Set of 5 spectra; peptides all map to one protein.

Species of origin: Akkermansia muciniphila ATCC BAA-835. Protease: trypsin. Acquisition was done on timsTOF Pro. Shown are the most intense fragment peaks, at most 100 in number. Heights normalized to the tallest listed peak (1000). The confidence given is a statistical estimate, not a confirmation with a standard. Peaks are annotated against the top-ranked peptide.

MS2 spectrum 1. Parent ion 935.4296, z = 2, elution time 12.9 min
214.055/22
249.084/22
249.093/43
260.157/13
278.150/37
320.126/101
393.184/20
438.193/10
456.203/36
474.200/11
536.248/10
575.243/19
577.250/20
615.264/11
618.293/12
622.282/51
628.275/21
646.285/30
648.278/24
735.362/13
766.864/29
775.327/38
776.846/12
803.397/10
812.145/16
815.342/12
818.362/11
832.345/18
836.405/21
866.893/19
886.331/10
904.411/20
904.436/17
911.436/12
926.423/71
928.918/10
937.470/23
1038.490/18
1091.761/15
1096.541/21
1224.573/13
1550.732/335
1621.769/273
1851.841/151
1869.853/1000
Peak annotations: 1869.853 (parent); 1550.732 (y(15)); 1621.769 (y(16)); 320.126 (b(3)); 926.423 (parent-18(2+)); 622.282 (y(5)); 249.093 (b(2)); 775.327 (b(8)); 278.150 (y(2)); 646.285 (b(7)); 766.864 (y(15)-18(2+)); 937.470 (y(8)); 836.405 (y(7)); 628.275 (b(7)-18); 393.184 (y(3)); 575.243 (b(6)); 832.345 (b(9)); 735.362 (y(6)); 1224.573 (y(11)); 618.293 (a(7)); 474.200 (b(5))
Proposed sequence: TM(ox)APGTAEGTTTITQDMK
Assignment confidence: 0.99
Other possibilities: -

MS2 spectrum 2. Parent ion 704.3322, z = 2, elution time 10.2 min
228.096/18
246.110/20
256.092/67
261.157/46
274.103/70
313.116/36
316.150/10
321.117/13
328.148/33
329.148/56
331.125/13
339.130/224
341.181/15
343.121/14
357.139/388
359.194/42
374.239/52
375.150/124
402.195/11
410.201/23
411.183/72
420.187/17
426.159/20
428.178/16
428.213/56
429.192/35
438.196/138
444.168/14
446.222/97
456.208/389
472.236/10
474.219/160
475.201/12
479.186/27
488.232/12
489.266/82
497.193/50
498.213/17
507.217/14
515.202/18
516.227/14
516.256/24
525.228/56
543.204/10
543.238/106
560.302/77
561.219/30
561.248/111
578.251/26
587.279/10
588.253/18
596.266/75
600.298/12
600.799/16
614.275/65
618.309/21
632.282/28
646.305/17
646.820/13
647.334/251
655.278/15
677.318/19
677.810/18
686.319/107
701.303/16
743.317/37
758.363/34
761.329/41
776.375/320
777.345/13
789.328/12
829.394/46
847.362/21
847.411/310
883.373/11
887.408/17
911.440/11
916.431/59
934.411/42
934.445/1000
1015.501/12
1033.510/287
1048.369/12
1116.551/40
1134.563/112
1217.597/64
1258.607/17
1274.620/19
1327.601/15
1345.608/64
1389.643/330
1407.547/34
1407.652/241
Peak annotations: 934.445 (y(9)); 456.208 (b(5)-18); 357.139 (b(4)-18); 776.375 (y(7)); 847.411 (y(8)); 1033.510 (y(10)); 647.334 (y(6)); 1407.652 (parent); 474.219 (b(5)); 375.150 (b(4)); 1134.563 (y(11)); 561.248 (b(6)); 543.238 (b(6)-18); 446.222 (a(5)); 489.266 (y(4)); 560.302 (y(5)); 274.103 (b(3)); 256.092 (b(3)-18); 614.275 (b(7)-18); 1217.597 (y(12)-18); 916.431 (y(9)-18); 374.239 (y(3)); 829.394 (y(8)-18); 261.157 (y(2)); 359.194 (int GTTV); 761.329 (b(8)); 1116.551 (y(11)-18); 743.317 (b(8)-18); 758.363 (y(7)-18); 632.282 (b(7)); 618.309 (y(12)(2+)); 246.110 (a(3)); 1274.620 (y(13)-18); 646.820 (y(13)(2+)); 1015.501 (y(10)-18); 472.236 (y(4)-17)
Proposed sequence: DGTTVSAESADLNK
Assignment confidence: 0.99
Other possibilities: -

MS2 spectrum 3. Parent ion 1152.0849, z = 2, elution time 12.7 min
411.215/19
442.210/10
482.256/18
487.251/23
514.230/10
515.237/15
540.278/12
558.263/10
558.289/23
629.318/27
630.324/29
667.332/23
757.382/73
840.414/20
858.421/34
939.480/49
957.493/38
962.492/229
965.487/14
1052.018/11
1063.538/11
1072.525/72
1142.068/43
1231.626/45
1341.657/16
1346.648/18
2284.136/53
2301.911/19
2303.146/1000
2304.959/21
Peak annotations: 2303.146 (parent); 962.492 (y(9)); 757.382 (b(8)); 1072.525 (b(11)); 939.480 (b(10)-18); 1231.626 (y(12)); 957.493 (b(10)); 858.421 (b(9)); 629.318 (b(7)); 487.251 (b(5)); 558.289 (b(6)); 667.332 (y(6)); 840.414 (b(9)-18); 1346.648 (y(13)); 482.256 (y(4)); 1341.657 (b(14)); 540.278 (b(6)-18); 1063.538 (y(10)); 1052.018 (y(21)(2+))
Proposed sequence: TVTGQAAQTVDPATPPTGQAYTK
Assignment confidence: 0.90
Other possibilities: -

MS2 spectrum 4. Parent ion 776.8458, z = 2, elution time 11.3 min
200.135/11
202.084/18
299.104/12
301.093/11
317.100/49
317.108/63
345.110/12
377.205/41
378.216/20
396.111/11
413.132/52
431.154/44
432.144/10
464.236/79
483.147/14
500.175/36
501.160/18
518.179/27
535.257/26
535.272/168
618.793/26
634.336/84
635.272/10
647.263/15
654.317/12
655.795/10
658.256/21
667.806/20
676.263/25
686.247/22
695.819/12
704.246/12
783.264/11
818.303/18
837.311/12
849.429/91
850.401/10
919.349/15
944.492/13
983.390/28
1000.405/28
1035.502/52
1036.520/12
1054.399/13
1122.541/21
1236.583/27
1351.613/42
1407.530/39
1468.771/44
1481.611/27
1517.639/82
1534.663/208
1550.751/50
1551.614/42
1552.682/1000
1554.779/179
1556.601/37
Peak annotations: 1552.682 (parent); 535.272 (y(5)); 849.429 (y(8)); 634.336 (y(6)); 464.236 (y(4)); 317.108 (b(3)); 1035.502 (y(9)); 431.154 (b(5)); 1351.613 (y(13)); 377.205 (y(3)); 500.175 (b(6)-18); 1000.405 (b(10)-18); 518.179 (b(6)); 1236.583 (y(12)); 618.793 (y(12)(2+)); 686.247 (b(7)-18); 1122.541 (y(10)); 667.806 (y(13)-17(2+)); 501.160 (b(6)-17); 202.084 (b(2)); 818.303 (b(8)); 919.349 (b(9)); 299.104 (b(3)-18)
Proposed sequence: SNDGGSWNTVASTEK
Assignment confidence: 0.99
Other possibilities: -

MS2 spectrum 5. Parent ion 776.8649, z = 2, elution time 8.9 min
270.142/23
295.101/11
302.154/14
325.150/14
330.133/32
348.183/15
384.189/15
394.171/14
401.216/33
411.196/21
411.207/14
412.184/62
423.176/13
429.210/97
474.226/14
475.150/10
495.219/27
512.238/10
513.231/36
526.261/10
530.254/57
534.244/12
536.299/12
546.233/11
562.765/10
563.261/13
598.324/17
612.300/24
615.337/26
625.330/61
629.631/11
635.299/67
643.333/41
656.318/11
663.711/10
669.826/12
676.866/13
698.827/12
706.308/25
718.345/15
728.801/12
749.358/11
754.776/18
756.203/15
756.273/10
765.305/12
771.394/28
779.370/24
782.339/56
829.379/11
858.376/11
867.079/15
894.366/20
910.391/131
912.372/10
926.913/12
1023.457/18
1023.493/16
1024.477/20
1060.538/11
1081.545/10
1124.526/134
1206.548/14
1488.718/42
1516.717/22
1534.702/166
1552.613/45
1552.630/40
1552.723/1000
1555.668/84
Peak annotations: 1552.723 (parent); 1124.526 (y(10)); 910.391 (y(8)); 429.210 (b(5)); 635.299 (y(6)); 412.184 (b(5)-17); 625.330 (b(7)-18); 530.254 (b(6)); 782.339 (y(7)); 643.333 (b(7)); 513.231 (b(6)-17); 401.216 (y(4)-18); 771.394 (b(8)); 612.300 (y(11)(2+)); 411.196 (b(5)-18); 1023.493 (y(9)); 348.183 (y(3)); 1206.548 (y(11)-17); 534.244 (y(5)); 765.305 (y(7)-17); 512.238 (y(9)(2+)); 562.765 (y(10)(2+))
Proposed sequence: GTGNVTIQM(ox)TDASNK
Assignment confidence: 0.99
Other possibilities: -

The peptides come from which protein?
Outer membrane autotransporter barrel domain protein (Amuc_0687, B2UPY9).

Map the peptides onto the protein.
GTGNVTIQMTDASNK (71-85), TVTGQAAQTVDPATPPTGQAYTK (169-191), DGTTVSAESADLNK (302-315), SNDGGSWNTVASTEK (319-333), TMAPGTAEGTTTITQDMK (640-657).

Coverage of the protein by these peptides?
Residues covered: 85; residues in the protein: 1044; coverage: 8%.